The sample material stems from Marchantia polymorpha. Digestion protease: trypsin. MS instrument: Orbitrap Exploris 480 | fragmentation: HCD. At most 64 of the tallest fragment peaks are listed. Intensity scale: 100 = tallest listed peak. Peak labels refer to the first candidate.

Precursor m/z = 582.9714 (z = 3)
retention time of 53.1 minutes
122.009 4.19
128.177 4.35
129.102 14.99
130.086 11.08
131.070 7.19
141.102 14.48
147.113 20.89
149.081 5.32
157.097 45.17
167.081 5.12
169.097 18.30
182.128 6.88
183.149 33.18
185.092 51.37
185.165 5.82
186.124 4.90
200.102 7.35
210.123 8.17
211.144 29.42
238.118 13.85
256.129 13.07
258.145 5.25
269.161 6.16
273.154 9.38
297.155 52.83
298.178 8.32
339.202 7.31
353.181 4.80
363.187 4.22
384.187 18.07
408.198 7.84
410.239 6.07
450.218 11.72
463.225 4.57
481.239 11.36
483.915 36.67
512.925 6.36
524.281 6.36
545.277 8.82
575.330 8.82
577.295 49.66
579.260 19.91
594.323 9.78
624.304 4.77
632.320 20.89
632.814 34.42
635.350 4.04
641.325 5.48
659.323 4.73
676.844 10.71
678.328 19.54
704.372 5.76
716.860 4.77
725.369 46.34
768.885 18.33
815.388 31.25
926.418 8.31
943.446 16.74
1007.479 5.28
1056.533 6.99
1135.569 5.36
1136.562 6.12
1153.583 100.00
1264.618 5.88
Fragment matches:
147.113 → y1
363.187 → y3
450.218 → y4
579.260 → y5
678.328 → y6
815.388 → y7
408.198 → y7++
943.446 → y8
1056.533 → y9
1153.583 → y10
577.295 → y10++
641.325 → y11++
676.844 → y12++
725.369 → y13++
483.915 → y13+++
768.885 → y14++
512.925 → y14+++
545.277 → y15+++
211.144 → b2
298.178 → b3
594.323 → b6
129.102 → y1-H2O
130.086 → y1-NH3
258.145 → y2-H2O
926.418 → y8-NH3
463.225 → y8-H2O++
1135.569 → y10-H2O
1136.562 → y10-NH3
1264.618 → y11-NH3
632.320 → y11-H2O++
632.814 → y11-NH3++
716.860 → y13-NH3++
183.149 → a2
141.102 → int PA-CO
157.097 → int PS-CO
167.081 → int PS-H2O
169.097 → int PA
185.092 → int PS
200.102 → int AQ
238.118 → int SPA-H2O
256.129 → int SPA
297.155 → int PAQ
339.202 → int QPL
353.181 → int PSPA
384.187 → int SPAQ
410.239 → int AQPL
481.239 → int PSPAQ
575.330 → int PLQHV
635.350 → int PAQPLQ
704.372 → int PLQHVE
Assignment: LPSPAQPLQHVESSEK
Chance of being right: 0.99
Mods: none; Calculated monoisotopic mass: 1745.8948 Da; Error: -1.4 ppm; Explained intensity: 92%; Measured neutral mass: 1745.892 Da; Order not shown by the fragments: S14-E15